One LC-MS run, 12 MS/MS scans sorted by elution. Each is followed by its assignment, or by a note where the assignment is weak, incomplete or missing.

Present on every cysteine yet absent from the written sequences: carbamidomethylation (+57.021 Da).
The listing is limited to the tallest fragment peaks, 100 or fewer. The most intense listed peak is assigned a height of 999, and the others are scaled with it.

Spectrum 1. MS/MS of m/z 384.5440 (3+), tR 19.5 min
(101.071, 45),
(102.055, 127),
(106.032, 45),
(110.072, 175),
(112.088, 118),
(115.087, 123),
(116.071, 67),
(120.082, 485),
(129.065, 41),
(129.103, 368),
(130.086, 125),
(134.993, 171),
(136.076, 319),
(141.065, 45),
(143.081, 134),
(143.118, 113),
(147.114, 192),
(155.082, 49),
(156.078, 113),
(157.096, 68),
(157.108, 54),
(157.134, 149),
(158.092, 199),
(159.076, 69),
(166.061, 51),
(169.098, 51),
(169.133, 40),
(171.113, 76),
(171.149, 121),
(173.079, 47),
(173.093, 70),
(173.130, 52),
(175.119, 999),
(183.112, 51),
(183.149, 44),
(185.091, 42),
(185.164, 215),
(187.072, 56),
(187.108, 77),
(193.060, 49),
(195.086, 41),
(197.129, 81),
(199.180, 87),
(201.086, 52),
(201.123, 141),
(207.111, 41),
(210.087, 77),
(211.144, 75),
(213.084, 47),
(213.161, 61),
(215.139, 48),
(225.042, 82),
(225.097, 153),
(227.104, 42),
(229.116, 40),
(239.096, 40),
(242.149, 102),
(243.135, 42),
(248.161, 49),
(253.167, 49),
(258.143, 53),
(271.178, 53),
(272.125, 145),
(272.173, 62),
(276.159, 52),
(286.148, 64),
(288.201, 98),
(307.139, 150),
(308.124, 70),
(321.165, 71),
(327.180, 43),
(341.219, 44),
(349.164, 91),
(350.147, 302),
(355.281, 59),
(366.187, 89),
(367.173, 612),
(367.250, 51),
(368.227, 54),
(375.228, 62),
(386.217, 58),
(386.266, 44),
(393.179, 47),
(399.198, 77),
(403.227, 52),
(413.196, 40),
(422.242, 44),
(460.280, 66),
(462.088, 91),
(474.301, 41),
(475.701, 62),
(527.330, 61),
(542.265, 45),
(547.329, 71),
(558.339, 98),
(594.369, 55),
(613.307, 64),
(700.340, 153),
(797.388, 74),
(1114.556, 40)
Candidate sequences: {"AGLLPSATHER": "very high"}
Bond coverage: 7 of 10 | Stretches of unproven order: A1-G2, T8-E10
Explained peaks: 175.119 (y1), 542.265 (y4), 613.307 (y5), 700.340 (y6), 797.388 (y7), 399.198 (y7++), 129.065 (b2), 242.149 (b3), 157.108 (y1-H2O), 158.092 (y1-NH3), 286.148 (y2-H2O), 101.071 (a2), 102.055 (immonium E), 110.072 (immonium H), 112.088 (immonium R-NH3)

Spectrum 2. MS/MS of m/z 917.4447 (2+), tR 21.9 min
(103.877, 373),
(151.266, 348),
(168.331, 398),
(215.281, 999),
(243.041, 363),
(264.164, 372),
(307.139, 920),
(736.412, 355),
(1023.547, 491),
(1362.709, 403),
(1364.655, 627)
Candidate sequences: {"SPADTSPRPLPSGTYCK": "low"}
Explained peaks: 307.139 (y2), 1362.709 (y12), 1364.655 (b14)

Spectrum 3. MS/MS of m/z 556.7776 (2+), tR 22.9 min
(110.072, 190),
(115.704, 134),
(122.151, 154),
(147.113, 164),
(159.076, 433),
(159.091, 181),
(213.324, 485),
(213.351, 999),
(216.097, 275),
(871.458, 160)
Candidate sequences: {"TGGADAGWHLK": "high"}
Bond coverage: 3 of 10 | Source protein: Uncharacterized protein Rv2226 (Rv2226, P9WLH9) | Position in protein: 69-79 | Stretches of unproven order: T1-G2, A4-L10
Explained peaks: 147.113 (y1), 159.076 (b2), 216.097 (b3), 110.072 (immonium H), 159.091 (immonium W)

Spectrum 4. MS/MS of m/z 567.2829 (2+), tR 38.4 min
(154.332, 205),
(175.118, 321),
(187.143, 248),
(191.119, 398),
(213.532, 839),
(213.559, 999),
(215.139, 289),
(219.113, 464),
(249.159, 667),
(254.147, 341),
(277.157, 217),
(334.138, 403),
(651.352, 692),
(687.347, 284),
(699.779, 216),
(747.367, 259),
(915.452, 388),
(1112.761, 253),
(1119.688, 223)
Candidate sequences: {"AFDLSEAGPAR": "high"}
Bond coverage: 4 of 10 | Source protein: Putative inactive phenolphthiocerol synthesis polyketide synthase type I Pks1 (pks1, P96285) | Position in protein: 1157-1167 | Stretches of unproven order: A1-F2, S5-A10
Explained peaks: 175.118 (y1), 687.347 (y7), 915.452 (y9), 219.113 (b2), 334.138 (b3), 191.119 (a2)

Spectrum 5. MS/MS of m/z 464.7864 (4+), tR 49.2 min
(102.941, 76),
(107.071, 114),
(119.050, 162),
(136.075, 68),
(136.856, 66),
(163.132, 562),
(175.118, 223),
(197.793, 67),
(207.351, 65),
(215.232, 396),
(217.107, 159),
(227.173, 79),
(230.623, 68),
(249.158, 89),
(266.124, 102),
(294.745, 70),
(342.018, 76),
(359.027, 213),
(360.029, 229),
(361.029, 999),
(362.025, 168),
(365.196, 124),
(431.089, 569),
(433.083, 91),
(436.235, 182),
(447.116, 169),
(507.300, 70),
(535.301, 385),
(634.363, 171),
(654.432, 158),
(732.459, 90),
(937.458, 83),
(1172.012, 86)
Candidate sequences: {"AHGVAVVILEGRPIGLVR": "high"}
Bond coverage: 7 of 17 | Source protein: GMP reductase (guaB1, P9WKI3) | Position in protein: 120-137 | Stretches of unproven order: A1-G3, I8-R12, P13-V17
Explained peaks: 175.118 (y1), 654.432 (y6), 266.124 (b3), 365.196 (b4), 436.235 (b5), 535.301 (b6), 634.363 (b7)

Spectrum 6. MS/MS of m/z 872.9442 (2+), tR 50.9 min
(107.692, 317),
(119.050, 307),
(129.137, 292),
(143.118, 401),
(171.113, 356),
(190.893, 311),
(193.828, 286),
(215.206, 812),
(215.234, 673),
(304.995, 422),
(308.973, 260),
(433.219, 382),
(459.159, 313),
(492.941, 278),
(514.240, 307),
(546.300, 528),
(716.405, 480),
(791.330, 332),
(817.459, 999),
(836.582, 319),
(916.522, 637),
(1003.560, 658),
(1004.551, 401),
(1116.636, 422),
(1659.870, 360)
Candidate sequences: {"AVNDNDLSVTAVLSGNR": "very high"}
Bond coverage: 8 of 16 | Source protein: Aconitate hydratase A (acn, O53166) | Position in protein: 562-578 | Stretches of unproven order: A1-V2, N3-D6, A11-V12, S14-R17
Explained peaks: 433.219 (y4), 546.300 (y5), 716.405 (y7), 817.459 (y8), 916.522 (y9), 1003.560 (y10), 1116.636 (y11), 171.113 (b2), 143.118 (a2)

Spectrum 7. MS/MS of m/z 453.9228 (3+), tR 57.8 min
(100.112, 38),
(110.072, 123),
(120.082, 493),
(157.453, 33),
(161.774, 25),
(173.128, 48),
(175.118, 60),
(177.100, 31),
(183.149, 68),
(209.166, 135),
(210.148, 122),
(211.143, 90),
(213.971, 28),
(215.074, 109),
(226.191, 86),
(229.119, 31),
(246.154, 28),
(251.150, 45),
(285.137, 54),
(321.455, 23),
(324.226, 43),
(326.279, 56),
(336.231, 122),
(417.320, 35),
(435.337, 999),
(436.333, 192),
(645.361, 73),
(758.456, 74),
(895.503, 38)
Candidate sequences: {"FGLFHLLQASAR": "high"}
Bond coverage: 5 of 11 | Source protein: Uncharacterized glycosyl hydrolase Rv3401 (Rv3401, P9WN13) | Position in protein: 328-339 | Stretches of unproven order: F1-F4, L7-S10
Explained peaks: 175.118 (y1), 246.154 (y2), 645.361 (y6), 758.456 (y7), 895.503 (y8), 177.100 (a2), 110.072 (immonium H), 120.082 (immonium F)

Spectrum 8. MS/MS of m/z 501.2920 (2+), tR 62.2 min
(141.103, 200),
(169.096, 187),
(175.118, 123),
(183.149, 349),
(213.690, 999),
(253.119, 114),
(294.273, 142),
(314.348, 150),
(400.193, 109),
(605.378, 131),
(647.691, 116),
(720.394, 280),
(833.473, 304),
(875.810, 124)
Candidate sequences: {"APLDLAVFR": "very high"}
Bond coverage: 4 of 8 | Source protein: Uncharacterized protein Rv2627c (Rv2627c, P9WL67) | Position in protein: 189-197 | Stretches of unproven order: A1-P2, L5-F8
Explained peaks: 175.118 (y1), 605.378 (y5), 720.394 (y6), 833.473 (y7), 169.096 (b2), 141.103 (a2)

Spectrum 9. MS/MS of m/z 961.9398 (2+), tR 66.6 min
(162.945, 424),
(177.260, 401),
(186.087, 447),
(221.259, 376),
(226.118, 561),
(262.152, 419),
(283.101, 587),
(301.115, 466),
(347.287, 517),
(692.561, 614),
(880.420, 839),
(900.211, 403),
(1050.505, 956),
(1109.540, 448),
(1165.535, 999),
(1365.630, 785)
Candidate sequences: {"EDGQQSIDGIFDQVESR": "high"}
Bond coverage: 4 of 16 | Source protein: Isocitrate lyase 2 (icl2, Q8VJU4) | Position in protein: 341-357 | Stretches of unproven order: E1-I7, G9-I10, F11-E15, S16-R17
Explained peaks: 262.152 (y2), 880.420 (y7), 1050.505 (y9), 1165.535 (y10), 301.115 (DGQ internal)

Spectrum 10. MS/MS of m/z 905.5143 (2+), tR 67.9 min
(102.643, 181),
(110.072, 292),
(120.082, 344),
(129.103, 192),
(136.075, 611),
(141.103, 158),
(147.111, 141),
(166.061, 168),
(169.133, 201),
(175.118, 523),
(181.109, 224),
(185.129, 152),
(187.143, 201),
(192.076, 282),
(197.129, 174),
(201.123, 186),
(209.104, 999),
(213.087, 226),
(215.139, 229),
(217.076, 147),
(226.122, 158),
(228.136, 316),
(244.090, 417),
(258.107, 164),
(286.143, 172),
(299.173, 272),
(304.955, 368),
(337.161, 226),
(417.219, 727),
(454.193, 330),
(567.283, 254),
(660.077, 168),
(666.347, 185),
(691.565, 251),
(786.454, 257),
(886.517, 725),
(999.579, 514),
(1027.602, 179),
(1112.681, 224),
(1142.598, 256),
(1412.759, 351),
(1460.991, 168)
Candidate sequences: {"GLGAVDANLLGSVALVGGAR": "high"}
Bond coverage: 7 of 19 | Source protein: Ribonuclease VapC32 (vapC32, P9WF73) | Position in protein: 81-100 | Stretches of unproven order: G1-G3, D6-N8, G11-A19
Explained peaks: 175.118 (y1), 886.517 (y10), 999.579 (y11), 1112.681 (y12), 1412.759 (y15), 228.136 (b3), 299.173 (b4), 286.143 (AVD internal)

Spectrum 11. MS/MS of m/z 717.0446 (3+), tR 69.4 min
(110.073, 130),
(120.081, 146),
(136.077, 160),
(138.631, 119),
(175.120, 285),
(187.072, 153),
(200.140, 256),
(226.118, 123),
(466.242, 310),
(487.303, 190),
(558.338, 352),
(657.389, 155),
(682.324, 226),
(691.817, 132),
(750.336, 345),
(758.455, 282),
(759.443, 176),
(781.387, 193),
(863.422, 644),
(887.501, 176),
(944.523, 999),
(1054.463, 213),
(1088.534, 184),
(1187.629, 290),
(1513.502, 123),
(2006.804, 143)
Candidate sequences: {"GRGGYAGMLVGSVGETVAQLAR": "high"}
Bond coverage: 10 of 21 | Source protein: Universal stress protein Rv2623 (Rv2623, P9WFD7) | Position in protein: 265-286 | Stretches of unproven order: G1-G3, G4-M8, G11-V13, T16-V17, Q19-A21
Explained peaks: 175.120 (y1), 487.303 (y4), 558.338 (y5), 758.455 (y7), 887.501 (y8), 944.523 (y9), 1187.629 (y12), 136.077 (b3++), 750.336 (b8), 863.422 (b9), 1088.534 (b12-H2O), 187.072 (GE internal)

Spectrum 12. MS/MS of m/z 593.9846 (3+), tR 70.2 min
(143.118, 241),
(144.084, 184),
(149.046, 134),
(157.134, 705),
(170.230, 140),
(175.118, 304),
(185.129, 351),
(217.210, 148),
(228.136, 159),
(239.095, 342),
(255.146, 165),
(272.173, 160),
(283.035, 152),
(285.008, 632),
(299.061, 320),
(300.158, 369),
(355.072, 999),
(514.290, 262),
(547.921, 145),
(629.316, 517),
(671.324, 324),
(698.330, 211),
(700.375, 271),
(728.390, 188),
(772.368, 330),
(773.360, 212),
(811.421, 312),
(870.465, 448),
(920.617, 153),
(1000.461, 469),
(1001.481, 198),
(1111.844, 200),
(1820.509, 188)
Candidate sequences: {"FADHLNIVAAVDELPR": "very high"}
Bond coverage: 8 of 15 | Stretches of unproven order: F1-N6, E13-L14
Explained peaks: 175.118 (y1), 272.173 (y2), 514.290 (y4), 629.316 (y5), 728.390 (y6), 870.465 (y8), 698.330 (b6), 811.421 (b7), 255.146 (y2-NH3)

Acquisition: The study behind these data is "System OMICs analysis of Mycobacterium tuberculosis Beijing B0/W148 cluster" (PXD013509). The specimen is from Mycobacterium tuberculosis. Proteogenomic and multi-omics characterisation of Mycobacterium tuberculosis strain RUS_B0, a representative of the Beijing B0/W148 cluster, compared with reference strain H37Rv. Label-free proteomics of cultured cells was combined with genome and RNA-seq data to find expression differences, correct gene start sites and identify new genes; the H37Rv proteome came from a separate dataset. The sample: material: cells; medium: Middlebrook 7H9 with OADC; extract: whole-cell lysate, in-gel trypsin digest. Protease: trypsin. Instrument = Q Exactive.